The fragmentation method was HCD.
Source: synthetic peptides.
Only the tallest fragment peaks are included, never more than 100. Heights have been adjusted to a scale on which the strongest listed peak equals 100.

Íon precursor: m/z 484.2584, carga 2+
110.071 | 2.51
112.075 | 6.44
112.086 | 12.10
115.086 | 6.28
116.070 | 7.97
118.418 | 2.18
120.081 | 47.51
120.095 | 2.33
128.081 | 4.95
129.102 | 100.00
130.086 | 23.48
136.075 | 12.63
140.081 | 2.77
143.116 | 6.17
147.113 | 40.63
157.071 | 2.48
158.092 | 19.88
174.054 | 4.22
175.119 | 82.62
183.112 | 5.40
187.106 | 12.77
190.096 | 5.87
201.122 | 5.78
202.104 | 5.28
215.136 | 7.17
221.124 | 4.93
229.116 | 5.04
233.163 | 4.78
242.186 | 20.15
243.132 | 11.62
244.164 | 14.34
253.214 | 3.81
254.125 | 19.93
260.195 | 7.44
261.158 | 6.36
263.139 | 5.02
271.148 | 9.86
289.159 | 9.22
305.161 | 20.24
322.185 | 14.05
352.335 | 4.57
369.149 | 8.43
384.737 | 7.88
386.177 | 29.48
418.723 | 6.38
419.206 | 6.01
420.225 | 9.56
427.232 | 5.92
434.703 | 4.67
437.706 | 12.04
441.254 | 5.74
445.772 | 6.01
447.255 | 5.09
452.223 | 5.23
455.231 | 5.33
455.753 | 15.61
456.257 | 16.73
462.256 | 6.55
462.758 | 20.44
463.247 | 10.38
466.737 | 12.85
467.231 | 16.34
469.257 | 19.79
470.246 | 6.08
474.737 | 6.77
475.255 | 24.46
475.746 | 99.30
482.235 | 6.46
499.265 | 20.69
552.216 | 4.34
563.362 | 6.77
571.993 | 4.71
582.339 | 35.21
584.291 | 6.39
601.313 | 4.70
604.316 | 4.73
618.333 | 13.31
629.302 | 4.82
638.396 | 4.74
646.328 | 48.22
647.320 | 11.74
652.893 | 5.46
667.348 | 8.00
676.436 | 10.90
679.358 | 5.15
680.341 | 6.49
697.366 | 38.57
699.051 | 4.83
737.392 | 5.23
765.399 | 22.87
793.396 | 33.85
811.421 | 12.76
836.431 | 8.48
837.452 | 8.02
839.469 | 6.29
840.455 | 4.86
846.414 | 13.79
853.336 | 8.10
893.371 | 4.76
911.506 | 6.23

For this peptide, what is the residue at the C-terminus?
Arginine, symbol R.

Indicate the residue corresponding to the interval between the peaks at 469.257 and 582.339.
With a residue mass of 113.084, leucine or isoleucine (L/I) matches the gap of 113.082.

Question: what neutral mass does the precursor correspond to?
Computed: 966.502 Da. Method: (m/z − 1.00728) × 2.

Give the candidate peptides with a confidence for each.
NRDLFFR (confidence 99%)

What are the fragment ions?
imm(R-NH3)	112.086
imm(F)	120.081
y1-NH3	158.092
y1	175.119
int. DL-CO	201.122
int. DL	229.116
int. LF-CO	233.163
b2-NH3	254.125
int. LF	261.158
b2	271.148
y2-NH3	305.161
y2	322.185
b3-NH3	369.149
b3	386.177
y6-NH3²⁺	418.723
y6²⁺	427.232
y3-NH3	452.223
y3	469.257
precursor-H2O²⁺	475.255
precursor-NH3²⁺	475.746
b4-NH3	482.235
b4	499.265
y4	582.339
a5	618.333
b5-NH3	629.302
b5	646.328
y5-H2O	679.358
y5-NH3	680.341
y5	697.366
a6	765.399
b6	793.396
y6-NH3	836.431